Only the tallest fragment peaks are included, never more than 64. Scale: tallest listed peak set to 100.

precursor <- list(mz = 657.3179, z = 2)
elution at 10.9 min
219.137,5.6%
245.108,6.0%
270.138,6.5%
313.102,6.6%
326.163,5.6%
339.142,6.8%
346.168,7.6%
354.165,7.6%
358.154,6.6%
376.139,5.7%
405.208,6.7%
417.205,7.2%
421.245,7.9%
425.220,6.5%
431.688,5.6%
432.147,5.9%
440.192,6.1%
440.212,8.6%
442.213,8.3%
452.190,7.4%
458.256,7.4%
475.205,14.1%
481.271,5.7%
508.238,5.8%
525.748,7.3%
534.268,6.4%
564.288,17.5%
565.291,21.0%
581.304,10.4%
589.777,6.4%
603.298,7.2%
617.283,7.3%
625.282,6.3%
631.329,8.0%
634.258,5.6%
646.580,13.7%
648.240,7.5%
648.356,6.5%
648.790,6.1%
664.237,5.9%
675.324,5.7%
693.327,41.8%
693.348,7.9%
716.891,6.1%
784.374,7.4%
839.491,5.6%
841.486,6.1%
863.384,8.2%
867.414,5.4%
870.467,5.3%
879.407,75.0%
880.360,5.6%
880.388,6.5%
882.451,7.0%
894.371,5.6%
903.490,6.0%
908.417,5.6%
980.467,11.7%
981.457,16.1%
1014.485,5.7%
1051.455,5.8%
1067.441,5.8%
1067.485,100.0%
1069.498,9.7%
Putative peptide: FVSTWEFQNR [secure]
PTMs: none
Monoisotopic mass: 1312.6200 Da
Precursor error: +0.9 ppm
Share of listed intensity explained: 41%
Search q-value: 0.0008
Precursor neutral mass: 1312.621 Da
Residues whose order the peaks leave open: F1-V2, F7-R10
Assignments:
219.137,5.6% unassigned
245.108,6.0% unassigned
270.138,6.5% unassigned
313.102,6.6% unassigned
326.163,5.6% unassigned
339.142,6.8% unassigned
346.168,7.6% unassigned
354.165,7.6% unassigned
358.154,6.6% unassigned
376.139,5.7% unassigned
405.208,6.7% unassigned
417.205,7.2% b4-H2O
421.245,7.9% unassigned
425.220,6.5% unassigned
431.688,5.6% y6-NH3++
432.147,5.9% unassigned
440.192,6.1% unassigned
440.212,8.6% y6++
442.213,8.3% unassigned
452.190,7.4% unassigned
458.256,7.4% unassigned
475.205,14.1% unassigned
481.271,5.7% unassigned
508.238,5.8% unassigned
525.748,7.3% unassigned
534.268,6.4% unassigned
564.288,17.5% y4
565.291,21.0% unassigned
581.304,10.4% unassigned
589.777,6.4% unassigned
603.298,7.2% b5-H2O
617.283,7.3% unassigned
625.282,6.3% unassigned
631.329,8.0% unassigned
634.258,5.6% unassigned
646.580,13.7% unassigned
648.240,7.5% unassigned
648.356,6.5% unassigned
648.790,6.1% unassigned
664.237,5.9% unassigned
675.324,5.7% y5-H2O
693.327,41.8% y5
693.348,7.9% unassigned
716.891,6.1% unassigned
784.374,7.4% unassigned
839.491,5.6% unassigned
841.486,6.1% unassigned
863.384,8.2% unassigned
867.414,5.4% unassigned
870.467,5.3% unassigned
879.407,75.0% y6
880.360,5.6% unassigned
880.388,6.5% unassigned
882.451,7.0% unassigned
894.371,5.6% unassigned
903.490,6.0% unassigned
908.417,5.6% unassigned
980.467,11.7% y7
981.457,16.1% unassigned
1014.485,5.7% unassigned
1051.455,5.8% unassigned
1067.441,5.8% unassigned
1067.485,100.0% y8
1069.498,9.7% unassigned

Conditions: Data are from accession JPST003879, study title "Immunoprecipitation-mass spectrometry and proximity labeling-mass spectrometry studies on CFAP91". The analysed material came from Mus musculus. Sample conditions: method: nanoLC-MS/MS, timsTOF Pro. enzyme=trypsin.